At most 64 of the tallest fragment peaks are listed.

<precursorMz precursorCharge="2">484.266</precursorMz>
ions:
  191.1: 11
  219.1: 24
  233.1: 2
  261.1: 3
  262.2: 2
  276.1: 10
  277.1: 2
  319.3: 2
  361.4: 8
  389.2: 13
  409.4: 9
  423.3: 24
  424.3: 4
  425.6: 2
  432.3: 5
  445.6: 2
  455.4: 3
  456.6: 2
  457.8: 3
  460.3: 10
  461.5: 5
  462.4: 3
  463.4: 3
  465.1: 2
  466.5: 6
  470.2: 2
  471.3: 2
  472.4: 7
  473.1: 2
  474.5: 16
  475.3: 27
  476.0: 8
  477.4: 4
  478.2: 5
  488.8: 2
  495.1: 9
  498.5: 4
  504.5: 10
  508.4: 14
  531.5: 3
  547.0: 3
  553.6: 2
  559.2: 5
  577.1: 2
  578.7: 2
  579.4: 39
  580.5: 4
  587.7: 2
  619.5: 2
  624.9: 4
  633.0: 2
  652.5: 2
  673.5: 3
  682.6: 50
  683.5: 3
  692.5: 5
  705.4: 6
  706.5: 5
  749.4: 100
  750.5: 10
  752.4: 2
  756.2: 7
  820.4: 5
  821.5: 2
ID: FAGLAVFDK
Chance of being right: 0.99
Close rivals: n/a
Intensity explained: 53%
Bonds covered: 8 of 8
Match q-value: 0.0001
Neutral mass: 966.517 Da
Fragment annotation: 191.1 a(2) | 219.1 b(2) | 276.1 b(3) | 389.2 b(4) | 409.4 y(3) | 460.3 b(5) | 475.3 p-18(2+) | 508.4 y(4) | 579.4 y(5) | 580.5 y(5) iso1 | 692.5 y(6) | 706.5 b(7) | 749.4 y(7) | 750.5 y(7) iso1 | 820.4 y(8) | 821.5 b(8)

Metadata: Species listed for the study: Bathymodiolus thermophilus and Bathymodiolus azoricus. Sample conditions: material: gill tissue. Proteins were digested with trypsin. The fragment scans are low resolution (about ±0.5 m/z).